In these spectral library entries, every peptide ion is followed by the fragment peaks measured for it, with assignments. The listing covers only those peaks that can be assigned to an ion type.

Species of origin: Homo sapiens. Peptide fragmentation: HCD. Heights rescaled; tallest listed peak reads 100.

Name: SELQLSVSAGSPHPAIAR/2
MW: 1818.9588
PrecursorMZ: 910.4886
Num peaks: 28
101.07 12 imm(Q)
110.07 7 imm(H)
175.12 11 y1
189.09 6 a2
217.08 55 b2
242.15 45 internal LQ
246.16 9 y2
330.17 42 b3
353.18 8 internal ELQ-H2O
355.23 7 internal LQL
359.24 6 y3
371.19 8 internal ELQ
430.23 8 a4
440.21 10 b4-H2O
458.22 19 b4
510.30 6 y5-NH3
527.33 38 y5
553.30 8 b5-H2O
571.31 7 b5
744.42 6 y7-NH3
761.44 35 y7
848.48 9 y8
905.50 47 y9
976.53 32 y10
1063.56 100 y11
1162.63 36 y12
1249.66 76 y13
1362.75 22 y14
Reliability: very strong, 99%

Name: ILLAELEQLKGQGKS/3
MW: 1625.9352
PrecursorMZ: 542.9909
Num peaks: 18
199.18 100 a2
227.18 69 b2
234.15 7 y2
291.17 11 y3
314.17 41 internal LAE
340.26 10 b3
371.20 20 internal LEQ
476.25 26 y5
604.35 25 y6
644.35 14 y12++
700.89 7 y13++
717.43 22 y7
828.47 15 y8-NH3
956.51 7 y9-H2O
957.52 8 y9-H2O isotope
974.53 28 y9
1087.62 17 y10
1216.65 8 y11
Reliability: very strong, 99%

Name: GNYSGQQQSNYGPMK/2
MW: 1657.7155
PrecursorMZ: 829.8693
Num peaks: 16
155.05 20 b2-NH3
172.07 60 b2
273.12 22 internal SGQ
278.15 11 y2
335.14 36 b3
375.21 47 y3
432.23 100 y4
595.29 52 y5
709.34 32 y6
796.37 82 y7
907.41 48 y8-NH3
924.44 33 y8
1035.46 35 y9-NH3
1052.49 20 y9
1220.56 17 y11-NH3
1324.61 25 y12
Reliability: very strong, 99%

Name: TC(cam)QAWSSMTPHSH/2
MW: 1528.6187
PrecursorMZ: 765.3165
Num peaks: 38
101.07 37 imm(Q)
110.07 4 imm(H)
133.04 4 imm(C(cam))
156.08 14 y1
159.09 9 imm(W)
172.11 3 internal QA-CO
200.10 13 internal QA
225.10 11 y2-H2O
234.09 11 a2
235.12 24 internal PH
243.11 26 y2
262.09 51 b2
289.10 16 internal C(cam)Q
322.15 10 internal PHS
360.13 5 internal C(cam)QA
362.16 5 y3-H2O
380.17 12 y3
390.14 43 b3
433.18 4 y8-H2O++
443.17 4 b4-H2O
459.21 18 y4-H2O
461.18 41 b4
477.22 100 y4
578.27 18 y5
629.25 3 b5-H2O
647.26 10 b5
709.31 11 y6
734.29 3 b6
796.34 28 y7
865.37 15 y8-H2O
883.38 64 y8
1051.45 5 y9-H2O
1053.42 4 b9
1069.45 54 y9
1122.48 4 y10-H2O
1140.49 35 y10
1251.51 14 y11-NH3
1268.55 8 y11
Reliability: very strong, 99%